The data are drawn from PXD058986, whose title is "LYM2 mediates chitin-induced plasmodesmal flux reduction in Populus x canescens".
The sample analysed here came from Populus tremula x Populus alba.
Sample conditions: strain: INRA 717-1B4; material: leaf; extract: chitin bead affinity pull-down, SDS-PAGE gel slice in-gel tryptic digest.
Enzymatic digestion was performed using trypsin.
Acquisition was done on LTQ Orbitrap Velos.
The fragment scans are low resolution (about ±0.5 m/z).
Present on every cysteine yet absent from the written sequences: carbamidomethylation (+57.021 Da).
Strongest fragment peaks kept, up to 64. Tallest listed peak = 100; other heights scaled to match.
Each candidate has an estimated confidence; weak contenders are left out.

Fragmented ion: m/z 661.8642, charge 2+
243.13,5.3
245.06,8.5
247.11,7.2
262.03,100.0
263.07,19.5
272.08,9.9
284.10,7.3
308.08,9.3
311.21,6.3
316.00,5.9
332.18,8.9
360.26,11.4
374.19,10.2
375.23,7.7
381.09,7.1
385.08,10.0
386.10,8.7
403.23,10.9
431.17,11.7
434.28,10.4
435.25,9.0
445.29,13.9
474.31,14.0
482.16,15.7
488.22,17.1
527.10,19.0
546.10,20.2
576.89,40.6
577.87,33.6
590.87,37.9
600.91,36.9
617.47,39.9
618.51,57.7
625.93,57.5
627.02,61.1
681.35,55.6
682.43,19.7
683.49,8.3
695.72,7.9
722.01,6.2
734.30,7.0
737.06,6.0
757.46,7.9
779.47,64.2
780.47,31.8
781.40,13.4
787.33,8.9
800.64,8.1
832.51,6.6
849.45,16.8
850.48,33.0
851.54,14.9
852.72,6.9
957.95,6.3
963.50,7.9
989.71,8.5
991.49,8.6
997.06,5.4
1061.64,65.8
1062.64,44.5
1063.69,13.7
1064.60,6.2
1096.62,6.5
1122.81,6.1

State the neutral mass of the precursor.
Applying (m/z − 1.00728) × 2 yields 1321.714 Da.

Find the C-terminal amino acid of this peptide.
Residue: arginine (R).

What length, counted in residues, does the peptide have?
The peptide is 12 residues long.

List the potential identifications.
VFILAHPAPDSR, near certain

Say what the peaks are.
262.03	y2
1061.64	b10
779.47	y7
681.35	b6
1062.64	b10 M+1
850.48	y8
780.47	y7 M+1
682.43	b6 M+1
849.45	b8
851.54	y8 M+1
474.31	y4
445.29	a4
360.26	b3
332.18	a3 or b6-18^2
963.50	y9
247.11	b2
832.51	y8-18